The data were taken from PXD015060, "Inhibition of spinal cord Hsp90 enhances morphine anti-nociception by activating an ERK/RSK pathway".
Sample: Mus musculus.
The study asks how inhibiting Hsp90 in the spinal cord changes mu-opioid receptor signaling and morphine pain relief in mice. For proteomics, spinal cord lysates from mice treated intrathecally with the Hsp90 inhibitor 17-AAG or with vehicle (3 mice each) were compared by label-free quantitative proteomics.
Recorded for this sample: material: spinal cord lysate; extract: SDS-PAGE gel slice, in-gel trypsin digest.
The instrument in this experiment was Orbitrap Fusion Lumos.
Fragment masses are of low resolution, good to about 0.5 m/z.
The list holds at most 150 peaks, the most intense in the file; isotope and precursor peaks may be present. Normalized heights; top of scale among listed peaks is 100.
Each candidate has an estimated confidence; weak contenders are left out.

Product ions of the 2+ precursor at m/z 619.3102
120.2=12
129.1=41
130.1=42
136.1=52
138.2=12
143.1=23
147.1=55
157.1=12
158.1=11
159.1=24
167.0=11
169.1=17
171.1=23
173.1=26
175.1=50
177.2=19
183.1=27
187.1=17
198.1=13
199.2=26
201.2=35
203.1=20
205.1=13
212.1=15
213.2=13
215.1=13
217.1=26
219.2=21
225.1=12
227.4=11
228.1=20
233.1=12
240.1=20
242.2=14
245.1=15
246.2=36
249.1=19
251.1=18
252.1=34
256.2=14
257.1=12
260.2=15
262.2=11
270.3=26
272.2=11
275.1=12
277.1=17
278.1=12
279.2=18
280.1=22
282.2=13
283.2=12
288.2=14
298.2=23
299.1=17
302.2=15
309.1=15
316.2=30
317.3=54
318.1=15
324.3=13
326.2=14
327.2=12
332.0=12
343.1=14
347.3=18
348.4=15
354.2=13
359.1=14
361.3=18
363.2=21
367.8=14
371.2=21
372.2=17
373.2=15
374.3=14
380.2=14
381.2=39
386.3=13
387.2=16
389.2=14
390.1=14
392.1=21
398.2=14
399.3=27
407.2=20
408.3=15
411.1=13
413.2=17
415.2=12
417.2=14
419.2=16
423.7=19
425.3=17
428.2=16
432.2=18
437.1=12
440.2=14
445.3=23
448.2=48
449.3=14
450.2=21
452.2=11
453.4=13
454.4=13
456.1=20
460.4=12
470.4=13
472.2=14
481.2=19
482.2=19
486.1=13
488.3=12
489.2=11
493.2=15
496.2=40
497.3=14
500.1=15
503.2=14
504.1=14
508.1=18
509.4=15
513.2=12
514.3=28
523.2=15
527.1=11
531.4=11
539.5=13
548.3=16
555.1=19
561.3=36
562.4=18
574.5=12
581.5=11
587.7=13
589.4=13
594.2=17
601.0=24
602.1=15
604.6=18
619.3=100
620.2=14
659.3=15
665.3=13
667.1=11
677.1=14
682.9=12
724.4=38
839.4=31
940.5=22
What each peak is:
147.1: y1
317.3: y3
136.1: Y immonium
448.2: y4
381.2: b4-H2O
724.4: y6
246.2: y2
561.3: y5
839.4: y7
514.3: b5
399.3: b4
199.2: b2
270.3: a3
298.2: b3
171.1: a2
940.5: y8
562.4: y5 M+1
659.3: b6-H2O
449.3: y4 M+1
Putative peptide: [-17.0265]-QSVTDYLMAVK 0.99
Formula: C55H88N12O18S; Theoretical neutral mass: 1236.6060 Da; Precursor error: -0.1 ppm; Explained intensity: 21%; Backbone bonds with an ion: 9 of 10; Protein: Phosphatidylinositol-3-phosphate phosphatase MTMR7 (Mtmr7, Q9Z2C9); Location: 515-525; Protein's organism: Mus musculus; Precursor neutral mass: 1236.606 Da; Residues the ladder does not order: Q1-S2